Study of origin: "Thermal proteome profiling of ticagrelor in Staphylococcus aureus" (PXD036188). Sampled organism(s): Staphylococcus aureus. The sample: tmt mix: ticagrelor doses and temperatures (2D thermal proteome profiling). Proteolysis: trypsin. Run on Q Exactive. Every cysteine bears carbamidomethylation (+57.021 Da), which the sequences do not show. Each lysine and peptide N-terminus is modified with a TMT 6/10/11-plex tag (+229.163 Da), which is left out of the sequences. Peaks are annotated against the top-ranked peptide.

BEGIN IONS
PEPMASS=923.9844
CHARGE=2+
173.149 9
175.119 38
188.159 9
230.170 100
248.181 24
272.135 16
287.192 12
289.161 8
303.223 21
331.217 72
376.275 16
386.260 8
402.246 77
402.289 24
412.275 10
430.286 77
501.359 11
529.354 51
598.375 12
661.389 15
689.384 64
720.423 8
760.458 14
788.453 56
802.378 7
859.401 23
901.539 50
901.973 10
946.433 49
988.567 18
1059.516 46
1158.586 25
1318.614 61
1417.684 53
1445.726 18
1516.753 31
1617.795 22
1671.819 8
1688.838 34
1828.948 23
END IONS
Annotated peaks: 230.170 (cleaved tag), 430.286 (b2), 402.246 (y3), 331.217 (b1), 689.384 (b4), 1318.614 (y12), 788.453 (b5), 1417.684 (y13), 529.354 (b3), 901.539 (b6), 946.433 (y9), 1059.516 (y10), 175.119 (y1), 1516.753 (y14), 1158.586 (y11), 402.289 (a2), 859.401 (y8), 303.223 (a1), 1445.726 (b12), 988.567 (b7), 272.135 (y2-NH3), 661.389 (a4), 760.458 (a5), 501.359 (a3), 412.275 (b2-H2O), 289.161 (y2), 802.378 (y7)
Possible sequences: {"TVVCVISGGNNDINR": "99%"}
Monoisotopic mass: 1845.9570 Da
Intensity explained: 84%
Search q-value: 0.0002
Source protein: L-threonine dehydratase biosynthetic IlvA (ilvA, Q99SJ1)
Species: Staphylococcus aureus
Precursor neutral mass: 1845.954 Da
Order not shown by the fragments: G9-D12